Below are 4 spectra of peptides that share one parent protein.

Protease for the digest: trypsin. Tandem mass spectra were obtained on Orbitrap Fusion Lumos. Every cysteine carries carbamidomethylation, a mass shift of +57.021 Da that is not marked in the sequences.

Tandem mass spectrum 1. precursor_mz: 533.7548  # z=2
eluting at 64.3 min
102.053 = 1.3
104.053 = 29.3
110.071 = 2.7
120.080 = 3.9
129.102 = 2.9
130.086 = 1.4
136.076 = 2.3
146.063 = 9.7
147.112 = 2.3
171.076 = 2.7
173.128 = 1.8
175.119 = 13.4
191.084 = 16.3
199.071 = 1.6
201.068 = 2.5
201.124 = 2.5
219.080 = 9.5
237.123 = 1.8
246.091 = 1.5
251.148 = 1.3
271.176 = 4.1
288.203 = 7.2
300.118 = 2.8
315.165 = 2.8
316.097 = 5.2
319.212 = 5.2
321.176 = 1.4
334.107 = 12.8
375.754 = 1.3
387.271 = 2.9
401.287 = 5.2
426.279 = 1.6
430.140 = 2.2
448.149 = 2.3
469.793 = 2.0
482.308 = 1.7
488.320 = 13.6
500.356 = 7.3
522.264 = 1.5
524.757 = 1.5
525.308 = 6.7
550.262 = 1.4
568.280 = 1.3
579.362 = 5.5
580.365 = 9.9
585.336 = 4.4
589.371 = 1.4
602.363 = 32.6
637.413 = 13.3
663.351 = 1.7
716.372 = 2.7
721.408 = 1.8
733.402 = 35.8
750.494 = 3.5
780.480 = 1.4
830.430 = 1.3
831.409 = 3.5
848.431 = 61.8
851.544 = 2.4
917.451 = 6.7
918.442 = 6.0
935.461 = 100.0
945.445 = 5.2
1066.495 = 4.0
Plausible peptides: {"MSDMNSILR": "99%"}
Peak assignments:
102.053 = 1.3 (none)
104.053 = 29.3 (imm. M)
110.071 = 2.7 (none)
120.080 = 3.9 (none)
129.102 = 2.9 (none)
130.086 = 1.4 (none)
136.076 = 2.3 (none)
146.063 = 9.7 (none)
147.112 = 2.3 (none)
171.076 = 2.7 (none)
173.128 = 1.8 (SI-CO internal)
175.119 = 13.4 (y1)
191.084 = 16.3 (a2)
199.071 = 1.6 (none)
201.068 = 2.5 (b2-H2O)
201.124 = 2.5 (SI internal)
219.080 = 9.5 (b2)
237.123 = 1.8 (none)
246.091 = 1.5 (MN internal)
251.148 = 1.3 (none)
271.176 = 4.1 (y2-NH3)
288.203 = 7.2 (y2)
300.118 = 2.8 (none)
315.165 = 2.8 (NSI internal)
316.097 = 5.2 (b3-H2O)
319.212 = 5.2 (none)
321.176 = 1.4 (none)
334.107 = 12.8 (b3)
375.754 = 1.3 (none)
387.271 = 2.9 (none)
401.287 = 5.2 (y3)
426.279 = 1.6 (none)
430.140 = 2.2 (none)
448.149 = 2.3 (SDMN internal)
469.793 = 2.0 (none)
482.308 = 1.7 (none)
488.320 = 13.6 (y4)
500.356 = 7.3 (none)
522.264 = 1.5 (none)
524.757 = 1.5 (none)
525.308 = 6.7 (none)
550.262 = 1.4 (none)
568.280 = 1.3 (none)
579.362 = 5.5 (none)
580.365 = 9.9 (none)
585.336 = 4.4 (y5-NH3)
589.371 = 1.4 (none)
602.363 = 32.6 (y5)
637.413 = 13.3 (none)
663.351 = 1.7 (none)
716.372 = 2.7 (y6-NH3)
721.408 = 1.8 (none)
733.402 = 35.8 (y6)
750.494 = 3.5 (none)
780.480 = 1.4 (none)
830.430 = 1.3 (none)
831.409 = 3.5 (y7-NH3)
848.431 = 61.8 (y7)
851.544 = 2.4 (none)
917.451 = 6.7 (y8-H2O)
918.442 = 6.0 (y8-NH3)
935.461 = 100.0 (y8)
945.445 = 5.2 (none)
1066.495 = 4.0 (parent)

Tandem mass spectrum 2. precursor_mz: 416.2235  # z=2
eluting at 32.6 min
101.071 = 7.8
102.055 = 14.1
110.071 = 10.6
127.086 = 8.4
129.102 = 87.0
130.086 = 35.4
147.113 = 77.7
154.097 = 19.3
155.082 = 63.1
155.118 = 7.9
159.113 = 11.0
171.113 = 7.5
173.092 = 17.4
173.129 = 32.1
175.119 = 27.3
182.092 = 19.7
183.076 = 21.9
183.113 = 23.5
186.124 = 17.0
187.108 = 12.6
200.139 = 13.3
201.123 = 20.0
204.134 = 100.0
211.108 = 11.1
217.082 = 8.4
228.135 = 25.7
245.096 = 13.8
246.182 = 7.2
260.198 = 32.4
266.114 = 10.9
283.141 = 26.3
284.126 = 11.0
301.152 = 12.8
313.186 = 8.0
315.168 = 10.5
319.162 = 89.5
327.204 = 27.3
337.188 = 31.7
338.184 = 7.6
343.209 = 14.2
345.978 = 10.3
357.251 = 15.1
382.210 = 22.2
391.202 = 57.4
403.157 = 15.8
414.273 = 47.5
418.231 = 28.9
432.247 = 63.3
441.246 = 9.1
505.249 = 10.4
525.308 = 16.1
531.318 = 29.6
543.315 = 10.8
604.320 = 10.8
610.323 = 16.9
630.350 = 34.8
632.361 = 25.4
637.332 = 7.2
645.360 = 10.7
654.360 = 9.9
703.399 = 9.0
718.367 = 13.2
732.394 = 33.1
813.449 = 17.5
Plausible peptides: {"LNVNPM[Oxidation]K": "99%"}
Peak assignments:
101.071 = 7.8 (none)
102.055 = 14.1 (none)
110.071 = 10.6 (none)
127.086 = 8.4 (none)
129.102 = 87.0 (y1-H2O)
130.086 = 35.4 (y1-NH3)
147.113 = 77.7 (y1)
154.097 = 19.3 (none)
155.082 = 63.1 (none)
155.118 = 7.9 (none)
159.113 = 11.0 (none)
171.113 = 7.5 (none)
173.092 = 17.4 (none)
173.129 = 32.1 (none)
175.119 = 27.3 (none)
182.092 = 19.7 (none)
183.076 = 21.9 (none)
183.113 = 23.5 (none)
186.124 = 17.0 (none)
187.108 = 12.6 (none)
200.139 = 13.3 (a2)
201.123 = 20.0 (none)
204.134 = 100.0 (none)
211.108 = 11.1 (b2-NH3)
217.082 = 8.4 (none)
228.135 = 25.7 (b2)
245.096 = 13.8 (none)
246.182 = 7.2 (none)
260.198 = 32.4 (none)
266.114 = 10.9 (none)
283.141 = 26.3 (none)
284.126 = 11.0 (none)
301.152 = 12.8 (none)
313.186 = 8.0 (none)
315.168 = 10.5 (none)
319.162 = 89.5 (none)
327.204 = 27.3 (b3)
337.188 = 31.7 (none)
338.184 = 7.6 (none)
343.209 = 14.2 (none)
345.978 = 10.3 (none)
357.251 = 15.1 (none)
382.210 = 22.2 (none)
391.202 = 57.4 (y3)
403.157 = 15.8 (none)
414.273 = 47.5 (none)
418.231 = 28.9 (none)
432.247 = 63.3 (none)
441.246 = 9.1 (b4)
505.249 = 10.4 (y4)
525.308 = 16.1 (none)
531.318 = 29.6 (none)
543.315 = 10.8 (none)
604.320 = 10.8 (y5)
610.323 = 16.9 (none)
630.350 = 34.8 (none)
632.361 = 25.4 (none)
637.332 = 7.2 (none)
645.360 = 10.7 (none)
654.360 = 9.9 (y6-CH4SO)
703.399 = 9.0 (none)
718.367 = 13.2 (y6)
732.394 = 33.1 (none)
813.449 = 17.5 (none)

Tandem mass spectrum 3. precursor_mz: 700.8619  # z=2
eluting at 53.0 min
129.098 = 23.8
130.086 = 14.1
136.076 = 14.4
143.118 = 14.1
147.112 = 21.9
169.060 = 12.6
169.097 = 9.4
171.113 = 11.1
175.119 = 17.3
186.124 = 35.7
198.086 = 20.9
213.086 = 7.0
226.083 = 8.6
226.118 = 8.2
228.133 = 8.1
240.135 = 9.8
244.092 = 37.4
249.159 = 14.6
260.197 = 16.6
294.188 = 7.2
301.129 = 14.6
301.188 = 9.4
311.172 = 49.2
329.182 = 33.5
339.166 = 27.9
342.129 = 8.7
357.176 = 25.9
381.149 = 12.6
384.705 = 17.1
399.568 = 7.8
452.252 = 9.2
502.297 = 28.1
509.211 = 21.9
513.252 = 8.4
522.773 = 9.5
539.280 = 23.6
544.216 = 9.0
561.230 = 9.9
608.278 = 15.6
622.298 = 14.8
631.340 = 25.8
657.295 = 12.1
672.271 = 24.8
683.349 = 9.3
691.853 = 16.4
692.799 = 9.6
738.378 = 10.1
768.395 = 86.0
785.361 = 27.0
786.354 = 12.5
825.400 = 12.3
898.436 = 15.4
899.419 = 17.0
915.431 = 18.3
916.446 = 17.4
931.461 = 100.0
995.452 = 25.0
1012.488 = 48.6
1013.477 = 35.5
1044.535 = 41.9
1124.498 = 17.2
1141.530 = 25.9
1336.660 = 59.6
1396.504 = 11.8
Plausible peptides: {"EGGILYHENQIK": "99%"}
Peak assignments:
129.098 = 23.8 (none)
130.086 = 14.1 (y1-NH3)
136.076 = 14.4 (imm. Y)
143.118 = 14.1 (GI-CO internal)
147.112 = 21.9 (y1)
169.060 = 12.6 (b2-H2O)
169.097 = 9.4 (none)
171.113 = 11.1 (GI internal)
175.119 = 17.3 (none)
186.124 = 35.7 (none)
198.086 = 20.9 (none)
213.086 = 7.0 (none)
226.083 = 8.6 (b3-H2O)
226.118 = 8.2 (none)
228.133 = 8.1 (GGI internal)
240.135 = 9.8 (none)
244.092 = 37.4 (b3)
249.159 = 14.6 (none)
260.197 = 16.6 (y2)
294.188 = 7.2 (none)
301.129 = 14.6 (YH internal)
301.188 = 9.4 (none)
311.172 = 49.2 (none)
329.182 = 33.5 (a4)
339.166 = 27.9 (b4-H2O)
342.129 = 8.7 (none)
357.176 = 25.9 (b4)
381.149 = 12.6 (HEN internal)
384.705 = 17.1 (y6^2+)
399.568 = 7.8 (none)
452.252 = 9.2 (b5-H2O)
502.297 = 28.1 (y4)
509.211 = 21.9 (HENQ internal)
513.252 = 8.4 (none)
522.773 = 9.5 (y8^2+)
539.280 = 23.6 (none)
544.216 = 9.0 (YHEN internal)
561.230 = 9.9 (none)
608.278 = 15.6 (none)
622.298 = 14.8 (none)
631.340 = 25.8 (y5)
657.295 = 12.1 (none)
672.271 = 24.8 (none)
683.349 = 9.3 (none)
691.853 = 16.4 (parent-H2O^2+)
692.799 = 9.6 (none)
738.378 = 10.1 (none)
768.395 = 86.0 (y6)
785.361 = 27.0 (none)
786.354 = 12.5 (none)
825.400 = 12.3 (none)
898.436 = 15.4 (none)
899.419 = 17.0 (b8)
915.431 = 18.3 (none)
916.446 = 17.4 (none)
931.461 = 100.0 (y7)
995.452 = 25.0 (b9-H2O)
1012.488 = 48.6 (none)
1013.477 = 35.5 (b9)
1044.535 = 41.9 (y8)
1124.498 = 17.2 (b10-NH3)
1141.530 = 25.9 (b10)
1336.660 = 59.6 (none)
1396.504 = 11.8 (none)

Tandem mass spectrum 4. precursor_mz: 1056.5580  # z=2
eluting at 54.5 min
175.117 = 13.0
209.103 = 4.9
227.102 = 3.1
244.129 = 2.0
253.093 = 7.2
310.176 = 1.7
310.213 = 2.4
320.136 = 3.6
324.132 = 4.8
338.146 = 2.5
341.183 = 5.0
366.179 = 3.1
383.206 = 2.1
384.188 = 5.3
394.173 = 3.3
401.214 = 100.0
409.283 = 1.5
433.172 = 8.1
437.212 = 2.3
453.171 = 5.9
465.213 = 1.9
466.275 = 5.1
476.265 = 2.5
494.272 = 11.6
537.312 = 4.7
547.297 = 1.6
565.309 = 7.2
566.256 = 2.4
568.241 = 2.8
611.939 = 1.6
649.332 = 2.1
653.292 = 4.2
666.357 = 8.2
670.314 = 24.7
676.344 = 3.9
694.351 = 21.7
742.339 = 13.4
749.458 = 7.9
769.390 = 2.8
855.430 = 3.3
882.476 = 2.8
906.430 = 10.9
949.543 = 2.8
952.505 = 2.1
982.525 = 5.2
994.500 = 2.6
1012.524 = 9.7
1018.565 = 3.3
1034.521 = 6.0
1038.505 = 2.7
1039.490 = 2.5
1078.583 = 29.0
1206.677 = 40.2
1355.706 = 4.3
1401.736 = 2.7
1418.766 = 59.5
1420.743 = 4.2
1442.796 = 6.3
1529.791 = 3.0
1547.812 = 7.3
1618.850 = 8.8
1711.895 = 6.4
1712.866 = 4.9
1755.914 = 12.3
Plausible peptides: {"KLDHAEPDKPVLVPGDPER": "98%"}
Peak assignments:
175.117 = 13.0 (y1)
209.103 = 4.9 (HA internal)
227.102 = 3.1 (EP internal)
244.129 = 2.0 (DK internal)
253.093 = 7.2 (DH internal)
310.176 = 1.7 (none)
310.213 = 2.4 (PVL internal)
320.136 = 3.6 (HAE-H2O internal)
324.132 = 4.8 (DHA internal)
338.146 = 2.5 (HAE internal)
341.183 = 5.0 (PDK internal)
366.179 = 3.1 (LDH internal)
383.206 = 2.1 (y3-H2O)
384.188 = 5.3 (y3-NH3)
394.173 = 3.3 (none)
401.214 = 100.0 (y3)
409.283 = 1.5 (PVLV internal)
433.172 = 8.1 (none)
437.212 = 2.3 (LDHA internal)
453.171 = 5.9 (DHAE internal)
465.213 = 1.9 (none)
466.275 = 5.1 (a4)
476.265 = 2.5 (b4-H2O)
494.272 = 11.6 (b4)
537.312 = 4.7 (a5)
547.297 = 1.6 (b5-H2O)
565.309 = 7.2 (b5)
566.256 = 2.4 (none)
568.241 = 2.8 (none)
611.939 = 1.6 (none)
649.332 = 2.1 (none)
653.292 = 4.2 (y6-NH3)
666.357 = 8.2 (a6)
670.314 = 24.7 (y6)
676.344 = 3.9 (b6-H2O)
694.351 = 21.7 (b6)
742.339 = 13.4 (none)
749.458 = 7.9 (none)
769.390 = 2.8 (y7)
855.430 = 3.3 (none)
882.476 = 2.8 (y8)
906.430 = 10.9 (b8)
949.543 = 2.8 (none)
952.505 = 2.1 (none)
982.525 = 5.2 (none)
994.500 = 2.6 (none)
1012.524 = 9.7 (none)
1018.565 = 3.3 (none)
1034.521 = 6.0 (b9)
1038.505 = 2.7 (none)
1039.490 = 2.5 (none)
1078.583 = 29.0 (y10)
1206.677 = 40.2 (y11)
1355.706 = 4.3 (none)
1401.736 = 2.7 (y13-NH3)
1418.766 = 59.5 (y13)
1420.743 = 4.2 (none)
1442.796 = 6.3 (b13)
1529.791 = 3.0 (y14-H2O)
1547.812 = 7.3 (y14)
1618.850 = 8.8 (y15)
1711.895 = 6.4 (b16)
1712.866 = 4.9 (none)
1755.914 = 12.3 (y16)

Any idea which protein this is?
Malate dehydrogenase (g.23219, A0A1B6G9E7, Cuerna arida).

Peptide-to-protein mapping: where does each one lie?
MSDMNSILR (69-77), KLDHAEPDKPVLVPGDPER (78-96), EGGILYHENQIK (105-116), LNVNPMK (125-131).

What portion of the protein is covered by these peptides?
The coverage comes to 47 of 133 residues, or 35%.